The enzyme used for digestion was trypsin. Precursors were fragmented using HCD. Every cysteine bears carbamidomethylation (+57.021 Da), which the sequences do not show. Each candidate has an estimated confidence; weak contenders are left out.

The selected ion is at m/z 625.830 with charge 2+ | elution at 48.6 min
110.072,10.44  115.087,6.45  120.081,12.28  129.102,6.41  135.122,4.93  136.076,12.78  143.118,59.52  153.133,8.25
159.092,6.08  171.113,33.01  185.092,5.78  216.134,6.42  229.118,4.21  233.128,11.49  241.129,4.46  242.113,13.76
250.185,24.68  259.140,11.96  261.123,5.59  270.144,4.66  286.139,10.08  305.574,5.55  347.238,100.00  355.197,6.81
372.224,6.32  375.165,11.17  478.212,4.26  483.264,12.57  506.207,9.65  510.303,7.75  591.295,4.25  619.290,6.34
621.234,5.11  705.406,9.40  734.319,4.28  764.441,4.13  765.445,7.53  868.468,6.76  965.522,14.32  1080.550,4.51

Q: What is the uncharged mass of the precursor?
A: Applying (m/z − 1.00728) × 2 yields 1249.645 Da.

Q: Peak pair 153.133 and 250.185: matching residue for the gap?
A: Gap: 97.052 | Match: proline (P) | Residue mass: 97.053

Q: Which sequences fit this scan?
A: GLDPYNMLPPK[+6.0201] (prob. 99%)

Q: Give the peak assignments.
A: 153.133 is y1, 250.185 is y2, 347.238 is y3, 705.406 is y6, 868.468 is y7, 965.522 is y8, 483.264 is y8++, 1080.550 is y9, 171.113 is b2, 286.139 is b3, 135.122 is y1-H2O, 143.118 is a2, 229.118 is int LD, 233.128 is int PY-CO, 261.123 is int PY, 375.165 is int PYN, 506.207 is int PYNM, 619.290 is int PYNML, 136.076 is imm Y

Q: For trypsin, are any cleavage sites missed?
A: No.

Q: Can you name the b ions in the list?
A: b2 and b3.